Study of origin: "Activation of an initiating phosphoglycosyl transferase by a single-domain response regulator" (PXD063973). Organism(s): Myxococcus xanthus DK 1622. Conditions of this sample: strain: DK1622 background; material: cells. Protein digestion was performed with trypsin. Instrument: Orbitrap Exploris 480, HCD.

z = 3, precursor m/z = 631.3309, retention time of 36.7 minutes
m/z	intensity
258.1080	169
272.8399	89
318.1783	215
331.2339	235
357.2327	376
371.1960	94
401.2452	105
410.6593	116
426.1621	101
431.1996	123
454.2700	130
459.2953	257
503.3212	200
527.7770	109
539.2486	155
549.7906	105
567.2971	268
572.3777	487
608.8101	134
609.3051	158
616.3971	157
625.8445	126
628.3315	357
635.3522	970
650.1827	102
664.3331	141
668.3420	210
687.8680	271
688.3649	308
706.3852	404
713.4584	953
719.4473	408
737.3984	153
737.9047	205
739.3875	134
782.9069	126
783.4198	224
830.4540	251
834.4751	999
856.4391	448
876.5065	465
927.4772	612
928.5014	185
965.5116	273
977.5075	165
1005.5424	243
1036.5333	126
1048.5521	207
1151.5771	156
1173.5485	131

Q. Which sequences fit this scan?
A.
1) AKGLEELDAMDFLQLAK (0.99)

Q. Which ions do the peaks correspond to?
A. 331.2339 y3 | 431.1996 int(LDAM) | 459.2953 y4 | 572.3777 y5 | 628.3315 b6 | 719.4473 y6 | 834.4751 y7 | 856.4391 b8 | 927.4772 b9 | 965.5116 y8 | 1151.5771 y10 | 1173.5485 b11

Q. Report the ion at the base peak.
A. m/z 834.4751 is labelled y7, which refers to the last 7 residues (DFLQLAK), charge 1+.

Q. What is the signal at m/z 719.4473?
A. The peak at m/z 719.4473 is the ion y6, which here means the last 6 residues (FLQLAK), charge 1+.